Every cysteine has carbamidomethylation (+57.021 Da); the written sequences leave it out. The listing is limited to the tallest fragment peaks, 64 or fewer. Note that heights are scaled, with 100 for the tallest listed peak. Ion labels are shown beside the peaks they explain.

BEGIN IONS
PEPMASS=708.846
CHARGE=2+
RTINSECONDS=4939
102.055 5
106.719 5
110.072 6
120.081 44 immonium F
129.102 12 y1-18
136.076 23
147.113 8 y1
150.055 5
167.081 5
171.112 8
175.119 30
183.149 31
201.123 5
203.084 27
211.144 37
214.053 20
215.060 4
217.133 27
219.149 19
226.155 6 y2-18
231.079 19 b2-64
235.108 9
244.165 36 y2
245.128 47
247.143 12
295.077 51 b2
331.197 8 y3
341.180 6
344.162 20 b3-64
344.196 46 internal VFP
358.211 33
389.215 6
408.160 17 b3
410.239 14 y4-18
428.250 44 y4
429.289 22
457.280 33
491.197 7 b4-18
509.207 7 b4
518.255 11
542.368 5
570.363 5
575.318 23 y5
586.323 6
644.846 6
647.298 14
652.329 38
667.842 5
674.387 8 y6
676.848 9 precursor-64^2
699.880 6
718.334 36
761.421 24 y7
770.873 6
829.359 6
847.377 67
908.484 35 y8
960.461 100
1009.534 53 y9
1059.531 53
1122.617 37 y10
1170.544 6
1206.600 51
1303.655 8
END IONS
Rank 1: M[Oxidation]M[Oxidation]LTFSVFPSPK
How sure: 0.99
Intensity explained: 38% | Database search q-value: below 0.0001 | Residues whose order the peaks leave open: none
Further peaks fit a co-eluting peptide: LPFVIEAEEVDR [z=2] - y1 at 175.12 | b2 at 211.14 | b3 at 358.21 | y3 at 389.22 | b4 at 457.28 | y4 at 518.26 | b5 at 570.36 | y5 at 647.30 | y6 at 718.33 | y7 at 847.38 | y8 at 960.46 | y9 at 1059.53 | y10 at 1206.60 | y11 at 1303.66

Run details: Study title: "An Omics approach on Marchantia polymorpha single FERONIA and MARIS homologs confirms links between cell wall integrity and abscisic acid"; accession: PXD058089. Sample source (organism): Marchantia polymorpha. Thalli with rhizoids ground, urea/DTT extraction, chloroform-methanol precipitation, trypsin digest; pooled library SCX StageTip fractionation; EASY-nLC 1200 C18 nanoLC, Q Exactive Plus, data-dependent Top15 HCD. Sample conditions: run type: fraction series; material: thallus with rhizoids; pooled conditions: Tak-1, Tak-2, Mpfer-1, Mpmri-1; extract: strong cation exchange fractionation; fraction: SCX fraction 8. Digestion was done with trypsin. Run on Q Exactive Plus, fragmented with HCD.